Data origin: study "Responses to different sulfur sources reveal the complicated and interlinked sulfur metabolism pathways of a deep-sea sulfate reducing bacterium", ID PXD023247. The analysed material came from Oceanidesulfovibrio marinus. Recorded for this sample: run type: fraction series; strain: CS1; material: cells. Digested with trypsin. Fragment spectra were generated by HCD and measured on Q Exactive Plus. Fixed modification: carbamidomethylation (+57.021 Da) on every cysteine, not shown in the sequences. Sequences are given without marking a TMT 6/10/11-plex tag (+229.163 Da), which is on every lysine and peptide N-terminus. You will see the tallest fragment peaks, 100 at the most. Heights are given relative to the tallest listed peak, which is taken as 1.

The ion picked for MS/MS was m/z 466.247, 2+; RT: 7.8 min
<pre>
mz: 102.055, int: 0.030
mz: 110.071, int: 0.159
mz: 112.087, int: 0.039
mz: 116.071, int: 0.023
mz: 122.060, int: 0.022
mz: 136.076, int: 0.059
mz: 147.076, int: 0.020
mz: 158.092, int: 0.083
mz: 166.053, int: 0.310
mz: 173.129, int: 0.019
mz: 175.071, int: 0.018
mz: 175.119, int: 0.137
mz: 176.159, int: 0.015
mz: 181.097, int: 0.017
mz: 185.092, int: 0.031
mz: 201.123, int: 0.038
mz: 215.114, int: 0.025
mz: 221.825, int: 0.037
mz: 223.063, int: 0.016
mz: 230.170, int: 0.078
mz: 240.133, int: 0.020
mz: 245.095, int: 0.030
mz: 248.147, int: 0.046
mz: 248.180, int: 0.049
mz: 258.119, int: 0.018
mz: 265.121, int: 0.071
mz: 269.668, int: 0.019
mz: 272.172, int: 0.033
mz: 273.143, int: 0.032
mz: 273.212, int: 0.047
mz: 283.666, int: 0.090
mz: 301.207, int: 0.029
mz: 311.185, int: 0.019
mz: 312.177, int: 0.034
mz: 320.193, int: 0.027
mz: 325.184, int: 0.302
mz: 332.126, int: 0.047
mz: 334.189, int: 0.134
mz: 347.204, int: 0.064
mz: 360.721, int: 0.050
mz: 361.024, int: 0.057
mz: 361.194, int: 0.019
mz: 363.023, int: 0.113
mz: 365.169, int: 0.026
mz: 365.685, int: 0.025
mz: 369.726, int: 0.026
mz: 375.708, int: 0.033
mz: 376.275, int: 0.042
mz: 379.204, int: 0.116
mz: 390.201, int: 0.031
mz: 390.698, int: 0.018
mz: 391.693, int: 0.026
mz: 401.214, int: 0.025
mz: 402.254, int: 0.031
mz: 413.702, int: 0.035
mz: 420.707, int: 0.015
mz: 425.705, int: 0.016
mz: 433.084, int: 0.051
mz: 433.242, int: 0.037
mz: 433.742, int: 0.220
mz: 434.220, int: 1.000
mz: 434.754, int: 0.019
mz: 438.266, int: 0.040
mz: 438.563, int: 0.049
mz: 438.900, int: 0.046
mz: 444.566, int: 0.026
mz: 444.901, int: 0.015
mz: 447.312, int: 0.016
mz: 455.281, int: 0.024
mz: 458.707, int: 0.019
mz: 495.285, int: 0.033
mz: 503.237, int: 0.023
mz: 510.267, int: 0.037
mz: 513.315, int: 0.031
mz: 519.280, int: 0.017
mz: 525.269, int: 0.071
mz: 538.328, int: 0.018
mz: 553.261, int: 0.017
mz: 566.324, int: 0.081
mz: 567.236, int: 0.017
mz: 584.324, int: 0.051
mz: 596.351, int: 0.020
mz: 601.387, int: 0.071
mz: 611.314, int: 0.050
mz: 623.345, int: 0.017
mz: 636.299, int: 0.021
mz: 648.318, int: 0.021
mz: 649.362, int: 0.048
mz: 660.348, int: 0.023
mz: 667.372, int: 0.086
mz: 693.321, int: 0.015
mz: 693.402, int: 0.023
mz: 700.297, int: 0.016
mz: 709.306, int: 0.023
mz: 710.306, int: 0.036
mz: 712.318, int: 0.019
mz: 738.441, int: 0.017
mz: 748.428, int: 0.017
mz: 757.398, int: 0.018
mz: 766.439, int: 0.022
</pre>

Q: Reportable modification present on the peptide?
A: Yes. Modification list: oxidation on M7.

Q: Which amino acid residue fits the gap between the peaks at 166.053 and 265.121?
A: The peaks are 99.068 apart, matching valine (V) with residue mass 99.068.

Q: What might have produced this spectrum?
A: AHGATVM(ox)
Assignment confidence: very strong, 99%

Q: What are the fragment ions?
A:
102.055  y1-CH4SO
110.071  imm H
166.053  y1
201.123  y2-CH4SO
230.170  intact tag
265.121  y2
273.212  a1
283.666  b4²⁺
301.207  b1
325.184  b5-H2O²⁺
334.189  b5²⁺
438.266  b2
495.285  b3
538.328  a4
566.324  b4
649.362  b5-H2O
667.372  b5
738.441  a6
748.428  b6-H2O
766.439  b6

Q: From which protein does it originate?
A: Formate dehydrogenase-N subunit alpha (fdnG, A0ABX6NIA5), residues 242 to 248.

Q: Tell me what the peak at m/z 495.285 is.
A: What appears at m/z 495.285 is b3, namely the first 3 residues (AHG), charge 1+.

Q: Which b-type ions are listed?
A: b1, b2, b3, b4, b5 and b6.